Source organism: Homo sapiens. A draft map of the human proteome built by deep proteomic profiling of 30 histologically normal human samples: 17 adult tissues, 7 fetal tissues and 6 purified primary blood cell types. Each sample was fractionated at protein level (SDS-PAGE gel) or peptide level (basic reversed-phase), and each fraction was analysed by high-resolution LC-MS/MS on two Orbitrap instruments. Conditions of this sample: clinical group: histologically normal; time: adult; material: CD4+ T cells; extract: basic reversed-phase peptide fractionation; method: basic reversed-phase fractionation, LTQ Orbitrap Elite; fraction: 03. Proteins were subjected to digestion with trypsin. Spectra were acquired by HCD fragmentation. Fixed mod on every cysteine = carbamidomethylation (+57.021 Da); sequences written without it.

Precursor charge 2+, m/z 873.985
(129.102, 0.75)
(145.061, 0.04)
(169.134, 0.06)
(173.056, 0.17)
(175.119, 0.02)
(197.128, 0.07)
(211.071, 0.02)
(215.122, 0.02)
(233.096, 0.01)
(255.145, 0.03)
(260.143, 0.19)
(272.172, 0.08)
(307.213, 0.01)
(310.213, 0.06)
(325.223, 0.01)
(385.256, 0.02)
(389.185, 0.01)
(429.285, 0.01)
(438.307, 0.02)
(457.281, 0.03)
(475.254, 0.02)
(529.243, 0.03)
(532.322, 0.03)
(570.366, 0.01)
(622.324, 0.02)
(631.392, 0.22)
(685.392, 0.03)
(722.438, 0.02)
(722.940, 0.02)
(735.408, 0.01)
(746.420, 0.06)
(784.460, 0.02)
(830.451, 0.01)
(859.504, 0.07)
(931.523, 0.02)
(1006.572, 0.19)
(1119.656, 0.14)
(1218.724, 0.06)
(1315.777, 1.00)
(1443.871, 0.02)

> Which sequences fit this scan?
(+43.01)-EMKPVIFLDVFLPR - 99%

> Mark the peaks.
1315.777,y_11
631.392,y_5
260.143,int(MK)
1006.572,y_8
173.056,b_1
1119.656,y_9
272.172,y_2
197.128,int(PV)
859.504,y_7
1218.724,y_10
746.420,y_6
310.213,int(PVI)
169.134,int(PV-CO)
145.061,a_1
532.322,y_4
255.145,y_2-NH3
685.392,int(PVIFLD)
457.281,int(PVIF)
529.243,b_4
385.256,y_3
175.119,y_1
722.940,y_12++ M+1
438.307,int(KPVI)
722.438,y_12++
475.254,int(FLDV)
1443.871,y_12
325.223,int(KPV)
570.366,int(PVIFL)

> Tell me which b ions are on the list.
b1 and b4.

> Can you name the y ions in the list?
y1, y2, y3, y4, y5, y6, y7, y8, y9, y10, y11 and y12.

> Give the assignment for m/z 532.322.
At m/z 532.322 the ion is y_4, which denotes the last 4 residues (FLPR), charge 1+.

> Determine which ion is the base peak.
m/z 1315.777 is labelled y_11, which refers to the last 11 residues (PVIFLDVFLPR), charge 1+.